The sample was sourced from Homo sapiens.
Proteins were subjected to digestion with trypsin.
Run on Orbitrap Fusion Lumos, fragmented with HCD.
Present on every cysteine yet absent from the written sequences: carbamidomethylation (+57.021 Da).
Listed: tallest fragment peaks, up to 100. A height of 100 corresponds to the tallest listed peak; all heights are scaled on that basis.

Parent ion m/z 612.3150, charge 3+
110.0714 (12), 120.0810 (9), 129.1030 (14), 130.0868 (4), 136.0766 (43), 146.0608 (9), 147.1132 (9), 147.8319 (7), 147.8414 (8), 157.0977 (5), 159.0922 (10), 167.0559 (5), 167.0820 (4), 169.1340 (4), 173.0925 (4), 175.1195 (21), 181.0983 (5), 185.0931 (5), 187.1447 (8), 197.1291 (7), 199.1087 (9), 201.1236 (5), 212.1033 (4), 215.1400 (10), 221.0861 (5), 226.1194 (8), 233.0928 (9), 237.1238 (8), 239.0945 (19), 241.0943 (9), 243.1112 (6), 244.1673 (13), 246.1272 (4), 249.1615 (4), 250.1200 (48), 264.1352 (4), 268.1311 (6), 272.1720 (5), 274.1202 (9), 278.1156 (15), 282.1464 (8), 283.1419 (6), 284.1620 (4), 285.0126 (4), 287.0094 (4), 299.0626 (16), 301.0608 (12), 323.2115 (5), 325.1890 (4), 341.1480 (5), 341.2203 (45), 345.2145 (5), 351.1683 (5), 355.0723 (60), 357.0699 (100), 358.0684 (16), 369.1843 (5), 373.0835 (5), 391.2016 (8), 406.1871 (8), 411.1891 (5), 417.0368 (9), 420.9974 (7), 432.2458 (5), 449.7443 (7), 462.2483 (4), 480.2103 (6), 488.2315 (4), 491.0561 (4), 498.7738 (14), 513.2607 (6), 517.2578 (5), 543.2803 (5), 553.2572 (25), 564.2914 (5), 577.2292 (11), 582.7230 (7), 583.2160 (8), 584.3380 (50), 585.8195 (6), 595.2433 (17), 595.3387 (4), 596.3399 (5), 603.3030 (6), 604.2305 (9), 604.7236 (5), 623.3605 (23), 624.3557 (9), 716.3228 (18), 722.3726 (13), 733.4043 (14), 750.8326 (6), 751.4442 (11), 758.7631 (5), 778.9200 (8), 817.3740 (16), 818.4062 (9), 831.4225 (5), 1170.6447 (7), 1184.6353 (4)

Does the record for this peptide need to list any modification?
No modification to report.

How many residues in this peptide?
15 residues in total.

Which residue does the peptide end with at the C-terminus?
Lysine (K).

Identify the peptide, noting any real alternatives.
DYLSWYQQKPGQPPK [0.90]

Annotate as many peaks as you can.
147.1132 [y1]; 244.1673 [y2]; 341.2203 [y3]; 623.3605 [y6]; 751.4442 [y7]; 1170.6447 [y10]; 585.8195 [y10^2+]; 722.3726 [y12^2+]; 778.9200 [y13^2+]; 129.1030 [y1-18]; 130.0868 [y1-17]; 323.2115 [y3-18]; 136.0766 [immonium Y]; 159.0922 [immonium W]

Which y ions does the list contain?
y1, y2, y3, y6, y7, y10, y12 and y13.

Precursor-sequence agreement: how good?
Theory gives m/z 612.3089; the error is then +9.9 ppm.